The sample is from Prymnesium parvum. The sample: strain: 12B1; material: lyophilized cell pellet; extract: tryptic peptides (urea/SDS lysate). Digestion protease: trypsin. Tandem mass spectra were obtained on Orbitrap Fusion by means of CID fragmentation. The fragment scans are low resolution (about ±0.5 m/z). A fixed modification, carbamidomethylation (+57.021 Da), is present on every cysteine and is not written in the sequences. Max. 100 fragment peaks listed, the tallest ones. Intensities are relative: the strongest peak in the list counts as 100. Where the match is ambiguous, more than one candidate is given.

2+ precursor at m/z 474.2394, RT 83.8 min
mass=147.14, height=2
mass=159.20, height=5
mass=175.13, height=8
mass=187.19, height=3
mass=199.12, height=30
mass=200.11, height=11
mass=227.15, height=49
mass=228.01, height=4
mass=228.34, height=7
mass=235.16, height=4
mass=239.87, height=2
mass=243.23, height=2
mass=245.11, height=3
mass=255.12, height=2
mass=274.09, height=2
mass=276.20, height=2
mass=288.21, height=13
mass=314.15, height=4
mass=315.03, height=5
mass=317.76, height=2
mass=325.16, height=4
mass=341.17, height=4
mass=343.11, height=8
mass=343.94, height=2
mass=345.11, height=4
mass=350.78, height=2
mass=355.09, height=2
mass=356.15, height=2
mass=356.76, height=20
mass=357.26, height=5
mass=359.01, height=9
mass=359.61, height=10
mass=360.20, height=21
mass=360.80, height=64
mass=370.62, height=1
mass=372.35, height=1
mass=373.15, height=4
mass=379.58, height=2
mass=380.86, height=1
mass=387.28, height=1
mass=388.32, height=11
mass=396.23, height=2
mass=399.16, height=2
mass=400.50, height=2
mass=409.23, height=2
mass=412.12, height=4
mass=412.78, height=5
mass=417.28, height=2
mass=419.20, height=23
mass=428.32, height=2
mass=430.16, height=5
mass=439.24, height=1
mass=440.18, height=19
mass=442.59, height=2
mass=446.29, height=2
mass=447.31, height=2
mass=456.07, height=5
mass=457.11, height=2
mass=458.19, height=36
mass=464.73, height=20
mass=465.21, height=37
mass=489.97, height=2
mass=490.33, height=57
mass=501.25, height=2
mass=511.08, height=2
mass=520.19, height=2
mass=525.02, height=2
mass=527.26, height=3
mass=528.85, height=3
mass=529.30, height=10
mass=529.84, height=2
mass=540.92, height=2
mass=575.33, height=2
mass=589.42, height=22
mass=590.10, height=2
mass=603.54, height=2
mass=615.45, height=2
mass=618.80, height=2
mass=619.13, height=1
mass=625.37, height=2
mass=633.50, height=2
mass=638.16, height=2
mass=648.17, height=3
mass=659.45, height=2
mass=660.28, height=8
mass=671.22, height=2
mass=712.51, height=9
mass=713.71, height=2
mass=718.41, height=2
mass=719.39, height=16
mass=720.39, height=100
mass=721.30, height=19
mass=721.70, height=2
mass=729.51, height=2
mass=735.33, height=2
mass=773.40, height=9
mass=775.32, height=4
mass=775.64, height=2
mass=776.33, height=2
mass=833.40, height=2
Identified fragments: y1 +R (175.13), y2 +I (288.21), y3 +M (419.20), y4 +A (490.33), y5 +V (589.42), y6++ +W (388.32), b3 +GDW (359.01), b4 +V (458.19), b5 +A (529.30), b6 +M (660.28), b7 +I (773.40), b3-H2O (341.17), b4-H2O (440.18), a5 (501.25), prec-H2O++ (465.21), immonium W (159.20)
ID: GDWVAMIR (near certain, 99%)
Modifications: none; Theoretical neutral mass: 946.4695 Da; Explained intensity: 33%; Measured neutral mass: 946.464 Da